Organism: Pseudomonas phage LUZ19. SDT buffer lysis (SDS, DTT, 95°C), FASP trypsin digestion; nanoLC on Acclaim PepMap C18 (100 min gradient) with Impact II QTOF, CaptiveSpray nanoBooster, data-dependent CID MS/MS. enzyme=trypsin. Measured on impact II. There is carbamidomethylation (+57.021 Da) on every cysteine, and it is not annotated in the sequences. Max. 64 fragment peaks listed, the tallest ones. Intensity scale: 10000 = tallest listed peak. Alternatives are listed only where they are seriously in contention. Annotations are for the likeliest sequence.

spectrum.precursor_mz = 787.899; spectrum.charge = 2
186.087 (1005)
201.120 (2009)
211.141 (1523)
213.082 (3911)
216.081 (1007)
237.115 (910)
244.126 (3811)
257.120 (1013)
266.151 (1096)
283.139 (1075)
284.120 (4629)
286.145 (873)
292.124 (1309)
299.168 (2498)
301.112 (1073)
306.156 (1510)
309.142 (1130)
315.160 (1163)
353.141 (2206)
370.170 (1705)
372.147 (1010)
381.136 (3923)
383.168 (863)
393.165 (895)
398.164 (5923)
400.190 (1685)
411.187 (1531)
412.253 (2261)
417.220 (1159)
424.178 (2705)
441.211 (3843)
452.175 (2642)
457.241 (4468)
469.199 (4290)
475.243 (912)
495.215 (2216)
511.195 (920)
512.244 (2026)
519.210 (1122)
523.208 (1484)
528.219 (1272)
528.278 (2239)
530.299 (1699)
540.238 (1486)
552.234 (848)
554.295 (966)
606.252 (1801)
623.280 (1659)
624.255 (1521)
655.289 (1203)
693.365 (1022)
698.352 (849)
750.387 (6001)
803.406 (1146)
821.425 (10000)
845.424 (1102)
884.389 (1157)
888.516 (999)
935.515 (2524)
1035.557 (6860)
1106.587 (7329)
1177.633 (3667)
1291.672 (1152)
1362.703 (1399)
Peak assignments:
- int AN, 186.087
- int AAT, 244.126
- b3, 284.120
- y2-NH3, 286.145
- int DAN, 301.112
- a4, 370.170
- int DANA, 372.147
- b4-NH3, 381.136
- b4, 398.164
- y3-NH3, 400.190
- y3, 417.220
- b5-NH3, 452.175
- b5, 469.199
- a6, 512.244
- b6-NH3, 523.208
- y4, 530.299
- b6, 540.238
- b7-H2O, 623.280
- b7-NH3, 624.255
- y5, 693.365
- y6, 750.387
- y7, 821.425
- y9, 1035.557
- y10, 1106.587
- y11, 1177.633
- y12, 1291.672
- y13, 1362.703
Candidate peptides: {"PDANAATIAGYLNQR": 0.99}
Mods: none
Chemical formula: C67H107N21O23
Matched intensity: 57%
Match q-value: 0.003
From protein: Tail tubular protein B (gp34, A9J7C0)
Location: 236-250
Taxon: Pseudomonas phage
Observed mass: 1573.783 Da
Cleavage: one end was not made by the enzyme
Order not fixed by the main ion series: P1-D2, T7-I8, N13-R15